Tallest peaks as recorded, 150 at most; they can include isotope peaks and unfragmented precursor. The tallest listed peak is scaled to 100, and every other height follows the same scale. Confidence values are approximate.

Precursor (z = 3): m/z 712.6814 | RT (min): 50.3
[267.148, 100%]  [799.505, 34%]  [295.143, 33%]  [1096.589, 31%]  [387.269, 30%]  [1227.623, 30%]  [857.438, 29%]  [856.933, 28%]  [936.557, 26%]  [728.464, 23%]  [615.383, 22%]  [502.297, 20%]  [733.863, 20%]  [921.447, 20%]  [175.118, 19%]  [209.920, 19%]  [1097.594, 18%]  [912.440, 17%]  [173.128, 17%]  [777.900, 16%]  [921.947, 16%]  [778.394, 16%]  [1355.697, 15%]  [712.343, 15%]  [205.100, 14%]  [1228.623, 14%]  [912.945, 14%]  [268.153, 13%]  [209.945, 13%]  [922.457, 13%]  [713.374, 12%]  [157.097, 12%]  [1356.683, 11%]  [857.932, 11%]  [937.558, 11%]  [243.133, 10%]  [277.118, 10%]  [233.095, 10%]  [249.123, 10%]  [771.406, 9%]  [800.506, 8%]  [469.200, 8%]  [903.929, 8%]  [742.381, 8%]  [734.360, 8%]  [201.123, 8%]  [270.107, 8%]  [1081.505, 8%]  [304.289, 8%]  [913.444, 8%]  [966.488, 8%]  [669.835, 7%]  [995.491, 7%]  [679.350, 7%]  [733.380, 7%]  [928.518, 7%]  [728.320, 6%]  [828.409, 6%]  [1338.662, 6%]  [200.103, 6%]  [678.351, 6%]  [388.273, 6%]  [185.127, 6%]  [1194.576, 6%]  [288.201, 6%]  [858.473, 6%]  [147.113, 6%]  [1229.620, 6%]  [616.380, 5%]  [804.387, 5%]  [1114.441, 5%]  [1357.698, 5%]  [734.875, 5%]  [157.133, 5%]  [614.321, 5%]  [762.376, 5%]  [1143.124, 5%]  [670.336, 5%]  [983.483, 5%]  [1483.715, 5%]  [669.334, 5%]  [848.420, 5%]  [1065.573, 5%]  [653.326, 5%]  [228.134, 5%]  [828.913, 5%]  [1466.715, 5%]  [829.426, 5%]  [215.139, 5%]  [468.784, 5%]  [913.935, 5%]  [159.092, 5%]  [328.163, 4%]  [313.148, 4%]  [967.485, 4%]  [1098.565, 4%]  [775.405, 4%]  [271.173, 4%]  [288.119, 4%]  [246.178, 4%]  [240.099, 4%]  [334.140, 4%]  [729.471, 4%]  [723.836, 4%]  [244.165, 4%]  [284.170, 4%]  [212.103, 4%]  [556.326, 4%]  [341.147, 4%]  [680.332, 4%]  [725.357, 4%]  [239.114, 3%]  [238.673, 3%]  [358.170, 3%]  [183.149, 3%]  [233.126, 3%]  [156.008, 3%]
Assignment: FFEGTAQQMC(+57.02)HALLDVIR
Estimated confidence: 0.99
Formula: C94H146N26O27S2 | Precursor mass error: -3.2 ppm | Bond coverage: 16 of 17 | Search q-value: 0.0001 | Protein's organism: Toxoplasma gondii | Residues whose order the peaks leave open: none
Assigned peaks:
157.133: internal AL-CO
175.118: y1+
185.127: internal AL
200.103: internal AQ
249.123: internal FE-CO
267.148: a2+
268.153: a2+ isotope
270.107: internal EGT-H2O
271.173: y2-NH3+
277.118: internal FE
288.119: internal EGT
288.201: y2+
295.143: b2+
328.163: internal AQQ
334.140: internal FEG
358.170: internal GTAQ
387.269: y3+
388.273: y3+ isotope
468.784: y8++
502.297: y4+
614.321: y10++
615.383: y5+
669.334: y11-H2O++
669.835: y11-NH3++
670.336: y11-NH3++ isotope
678.351: y11++
728.464: y6+
729.471: y6+ isotope
733.380: y12-H2O++
733.863: y12-NH3++
734.360: y12-NH3++ isotope
742.381: y12++
777.900: y13++
799.505: y7+
800.506: y7+ isotope
828.409: y14++
828.913: y14++ isotope
848.420: y15-NH3++
856.933: y15++
857.438: y15++ isotope
857.932: y15++ 2nd isotope
912.440: y16-H2O++
912.945: y16-H2O++ isotope
913.444: y16-H2O++ 2nd isotope
921.447: y16++
921.947: y16++ isotope
922.457: y16++ 2nd isotope
936.557: y8+
937.558: y8+ isotope
1096.589: y9+
1097.594: y9+ isotope
1227.623: y10+
1228.623: y10+ isotope
1229.620: y10+ 2nd isotope
1338.662: y11-NH3+
1355.697: y11+
1466.715: y12-NH3+

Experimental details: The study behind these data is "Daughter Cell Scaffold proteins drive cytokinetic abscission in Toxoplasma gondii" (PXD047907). Origin (species): Toxoplasma gondii GT1. Conditions of this sample: material: tachyzoites. The proteins had been digested by trypsin. Acquired on Q Exactive.